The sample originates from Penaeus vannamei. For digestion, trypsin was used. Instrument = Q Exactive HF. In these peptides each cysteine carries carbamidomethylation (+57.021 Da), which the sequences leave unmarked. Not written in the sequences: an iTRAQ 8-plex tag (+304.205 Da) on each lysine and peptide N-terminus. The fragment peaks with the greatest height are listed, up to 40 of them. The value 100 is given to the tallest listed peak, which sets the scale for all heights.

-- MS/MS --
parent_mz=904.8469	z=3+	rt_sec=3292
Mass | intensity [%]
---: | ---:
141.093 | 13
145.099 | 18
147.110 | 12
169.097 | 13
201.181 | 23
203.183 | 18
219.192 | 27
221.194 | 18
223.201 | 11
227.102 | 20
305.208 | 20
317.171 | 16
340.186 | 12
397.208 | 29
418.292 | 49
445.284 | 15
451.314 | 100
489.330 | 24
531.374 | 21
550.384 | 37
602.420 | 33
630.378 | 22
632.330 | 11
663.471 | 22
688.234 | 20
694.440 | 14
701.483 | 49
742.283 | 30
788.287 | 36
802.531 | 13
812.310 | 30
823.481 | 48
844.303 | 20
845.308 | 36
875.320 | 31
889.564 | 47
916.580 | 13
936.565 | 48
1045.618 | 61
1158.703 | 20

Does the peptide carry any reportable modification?
No reportable modification.

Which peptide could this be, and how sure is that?
LALVTGGEITSTFDNPELVK, almost certain, 99%

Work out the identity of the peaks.
- 227.102: int. PE
- 340.186: int. PEL
- 418.292: b1
- 445.284: y5^2
- 451.314: y1
- 489.330: b2
- 550.384: y2
- 602.420: b3
- 663.471: y3
- 701.483: b4
- 802.531: b5
- 889.564: y5
- 916.580: b7
- 1045.618: b8
- 1158.703: b9

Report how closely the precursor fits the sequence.
The m/z calculates to 904.8475, so the error is -0.7 ppm.

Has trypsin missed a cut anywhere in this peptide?
It has none.